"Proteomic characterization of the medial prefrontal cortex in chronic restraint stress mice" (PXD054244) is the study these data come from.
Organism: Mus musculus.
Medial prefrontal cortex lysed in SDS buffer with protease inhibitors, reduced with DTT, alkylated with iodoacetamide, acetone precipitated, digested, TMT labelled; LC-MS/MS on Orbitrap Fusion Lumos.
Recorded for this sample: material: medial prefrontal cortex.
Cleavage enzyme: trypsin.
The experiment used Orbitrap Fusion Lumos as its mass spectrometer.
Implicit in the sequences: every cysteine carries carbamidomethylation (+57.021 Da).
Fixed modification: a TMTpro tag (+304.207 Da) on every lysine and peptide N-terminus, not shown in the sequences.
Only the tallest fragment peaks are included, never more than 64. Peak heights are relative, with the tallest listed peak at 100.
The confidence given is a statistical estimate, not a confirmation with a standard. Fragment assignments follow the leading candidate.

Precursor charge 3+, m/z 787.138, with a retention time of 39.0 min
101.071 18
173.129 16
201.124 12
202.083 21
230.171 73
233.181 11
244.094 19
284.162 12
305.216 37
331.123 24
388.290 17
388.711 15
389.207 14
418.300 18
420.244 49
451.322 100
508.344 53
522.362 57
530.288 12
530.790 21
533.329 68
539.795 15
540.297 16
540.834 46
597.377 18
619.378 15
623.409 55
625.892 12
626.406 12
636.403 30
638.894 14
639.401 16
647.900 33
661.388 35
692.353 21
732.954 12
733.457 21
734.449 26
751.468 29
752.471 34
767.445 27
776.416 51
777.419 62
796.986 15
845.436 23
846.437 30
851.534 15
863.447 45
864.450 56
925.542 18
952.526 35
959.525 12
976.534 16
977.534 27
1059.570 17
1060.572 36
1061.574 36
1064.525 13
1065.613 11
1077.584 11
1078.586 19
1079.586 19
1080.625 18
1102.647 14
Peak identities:
101.071  imm Q
305.216  intact tag
418.300  b1
451.322  y1
508.344  y2
533.329  b2
540.834  b4++
597.377  b5++
619.378  y3-NH3
636.403  y3
638.894  b6-H2O++
639.401  b6-H2O++ iso1
647.900  b6++
732.954  b8++
733.457  b8++ iso1
767.445  y4
796.986  b9++
952.526  y6
1065.613  y7
Ranked matches:
* LDKDLTIGQMQGK | very strong
PTMs: only the fixed ones
Backbone bonds with an ion: 11 of 12
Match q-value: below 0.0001
Protein match: Protein phosphatase methylesterase 1 (Ppme1, Q8BVQ5)
Location: 326-338
Protein's organism: Mus musculus
Likely co-fragmented peptide: DIQDSLTVSNEVQTAK/3 at m/z 786.10, with y2 522.362, y3 623.409, b3 661.388, y4 751.468, b4 776.416, b5 863.447, b6 976.534, b7 1077.584